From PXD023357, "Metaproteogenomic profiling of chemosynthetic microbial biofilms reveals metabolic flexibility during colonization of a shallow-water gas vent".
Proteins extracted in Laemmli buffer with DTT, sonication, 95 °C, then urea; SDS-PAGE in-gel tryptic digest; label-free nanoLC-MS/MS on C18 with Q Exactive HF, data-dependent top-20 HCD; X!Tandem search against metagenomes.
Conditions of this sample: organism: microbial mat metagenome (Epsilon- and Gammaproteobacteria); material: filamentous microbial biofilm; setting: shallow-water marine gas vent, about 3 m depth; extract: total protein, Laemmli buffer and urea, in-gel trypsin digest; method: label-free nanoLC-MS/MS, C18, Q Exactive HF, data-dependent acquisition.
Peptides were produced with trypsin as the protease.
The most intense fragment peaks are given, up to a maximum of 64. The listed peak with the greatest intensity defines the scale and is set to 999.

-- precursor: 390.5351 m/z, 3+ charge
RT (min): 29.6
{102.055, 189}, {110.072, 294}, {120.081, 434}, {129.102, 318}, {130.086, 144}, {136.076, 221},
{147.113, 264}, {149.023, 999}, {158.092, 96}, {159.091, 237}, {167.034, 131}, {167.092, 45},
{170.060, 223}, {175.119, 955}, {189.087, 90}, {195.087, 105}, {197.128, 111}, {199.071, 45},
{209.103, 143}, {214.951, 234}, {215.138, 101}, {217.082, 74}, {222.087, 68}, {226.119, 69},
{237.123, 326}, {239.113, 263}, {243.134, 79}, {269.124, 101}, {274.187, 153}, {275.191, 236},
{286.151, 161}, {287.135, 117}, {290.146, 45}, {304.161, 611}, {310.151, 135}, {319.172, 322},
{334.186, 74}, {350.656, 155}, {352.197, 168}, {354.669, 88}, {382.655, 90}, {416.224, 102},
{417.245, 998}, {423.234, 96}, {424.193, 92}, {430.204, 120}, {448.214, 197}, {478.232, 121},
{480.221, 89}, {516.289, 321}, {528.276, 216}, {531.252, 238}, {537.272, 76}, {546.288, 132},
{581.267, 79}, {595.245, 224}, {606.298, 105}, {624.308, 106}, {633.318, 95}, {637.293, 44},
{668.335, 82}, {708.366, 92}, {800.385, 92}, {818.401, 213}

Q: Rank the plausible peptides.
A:
* LTHANSEIER: 99%

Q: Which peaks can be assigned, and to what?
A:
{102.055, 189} E immonium, {110.072, 294} H immonium, {120.081, 434} n/a, {129.102, 318} n/a, {130.086, 144} n/a, {136.076, 221} n/a,
{147.113, 264} n/a, {149.023, 999} n/a, {158.092, 96} y1-NH3, {159.091, 237} n/a, {167.034, 131} n/a, {167.092, 45} n/a,
{170.060, 223} n/a, {175.119, 955} y1, {189.087, 90} n/a, {195.087, 105} n/a, {197.128, 111} b2-H2O, {199.071, 45} n/a,
{209.103, 143} n/a, {214.951, 234} n/a, {215.138, 101} b2, {217.082, 74} n/a, {222.087, 68} n/a, {226.119, 69} n/a,
{237.123, 326} n/a, {239.113, 263} n/a, {243.134, 79} n/a, {269.124, 101} n/a, {274.187, 153} n/a, {275.191, 236} n/a,
{286.151, 161} y2-H2O, {287.135, 117} y2-NH3, {290.146, 45} n/a, {304.161, 611} y2, {310.151, 135} int. THA, {319.172, 322} n/a,
{334.186, 74} b3-H2O, {350.656, 155} n/a, {352.197, 168} b3, {354.669, 88} n/a, {382.655, 90} n/a, {416.224, 102} n/a,
{417.245, 998} y3, {423.234, 96} b4, {424.193, 92} int. THAN, {430.204, 120} n/a, {448.214, 197} n/a, {478.232, 121} y8++,
{480.221, 89} n/a, {516.289, 321} n/a, {528.276, 216} y4-H2O, {531.252, 238} n/a, {537.272, 76} b5, {546.288, 132} y4,
{581.267, 79} n/a, {595.245, 224} n/a, {606.298, 105} b6-H2O, {624.308, 106} b6, {633.318, 95} y5, {637.293, 44} n/a,
{668.335, 82} n/a, {708.366, 92} n/a, {800.385, 92} y7-H2O, {818.401, 213} y7

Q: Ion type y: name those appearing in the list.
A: y1, y2, y3, y4, y5, y7 and y8.

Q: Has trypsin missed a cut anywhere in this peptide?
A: No missed cleavages.